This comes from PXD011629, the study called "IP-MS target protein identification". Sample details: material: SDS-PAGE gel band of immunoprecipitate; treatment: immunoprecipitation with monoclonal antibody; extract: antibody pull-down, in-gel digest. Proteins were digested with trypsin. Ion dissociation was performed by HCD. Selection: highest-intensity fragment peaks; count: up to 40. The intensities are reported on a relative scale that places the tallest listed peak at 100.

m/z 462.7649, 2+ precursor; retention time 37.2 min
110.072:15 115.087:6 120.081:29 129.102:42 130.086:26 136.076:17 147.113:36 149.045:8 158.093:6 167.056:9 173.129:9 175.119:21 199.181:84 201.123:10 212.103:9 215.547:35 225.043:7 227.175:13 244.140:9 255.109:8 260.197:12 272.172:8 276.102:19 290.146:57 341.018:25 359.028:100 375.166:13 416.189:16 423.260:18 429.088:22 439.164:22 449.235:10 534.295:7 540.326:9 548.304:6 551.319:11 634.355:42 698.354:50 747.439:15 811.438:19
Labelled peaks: 147.113 is y1+, 260.197 is y2+, 423.260 is y3+, 551.319 is y4+, 698.354 is y5+, 811.438 is y6+, 227.175 is b2+, 129.102 is y1-H2O+, 130.086 is y1-NH3+, 534.295 is y4-NH3+, 634.355 is y5-CH4SO+, 747.439 is y6-CH4SO+, 199.181 is a2+, 439.164 is int(M(ox)QY), 136.076 is Imm-Y
What it could be:
#1 LIM(ox)QYLK (99%)
Modifications: oxidation on M3 | Monoisotopic mass: 923.5150 Da | Precursor error: +0.2 ppm | Intensity explained: 47% | Bond coverage: 6 of 6